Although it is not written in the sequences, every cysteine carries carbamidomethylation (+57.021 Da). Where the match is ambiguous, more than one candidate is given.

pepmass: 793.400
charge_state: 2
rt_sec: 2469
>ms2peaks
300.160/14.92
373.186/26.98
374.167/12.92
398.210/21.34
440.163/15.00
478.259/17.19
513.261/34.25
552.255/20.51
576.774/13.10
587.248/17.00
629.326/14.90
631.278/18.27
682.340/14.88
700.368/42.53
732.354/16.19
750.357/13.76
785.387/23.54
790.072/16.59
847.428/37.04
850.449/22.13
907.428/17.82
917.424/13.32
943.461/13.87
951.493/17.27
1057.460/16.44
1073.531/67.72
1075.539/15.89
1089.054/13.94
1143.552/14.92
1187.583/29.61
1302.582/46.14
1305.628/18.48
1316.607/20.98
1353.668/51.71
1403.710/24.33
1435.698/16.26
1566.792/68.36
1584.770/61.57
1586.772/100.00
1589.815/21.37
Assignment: LAVDNPEFLNYYK
Confidence: probable
Mods: none; Molecular formula: C75H108N16O22; Explained intensity: 25%; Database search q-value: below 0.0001; Source protein: DUF2971 domain-containing protein (SAMN05444388_10397, A0A1M5KKQ3); Protein positions: 63-75; Protein's organism: Flavobacterium johnsoniae; Observed mass: 1584.785 Da; Residues whose order the peaks leave open: L1-V3, P6-E7, L9-K13
Fragment annotation:
- 374.17: int. PEF
- 513.26: b5+
- 700.37: y5+
- 847.43: y6+
- 1073.53: y8+
- 1187.58: y9+
- 1302.58: y10+

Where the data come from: Biological source: Flavobacterium johnsoniae. Protease for the digest: trypsin. MS instrument: timsTOF Pro.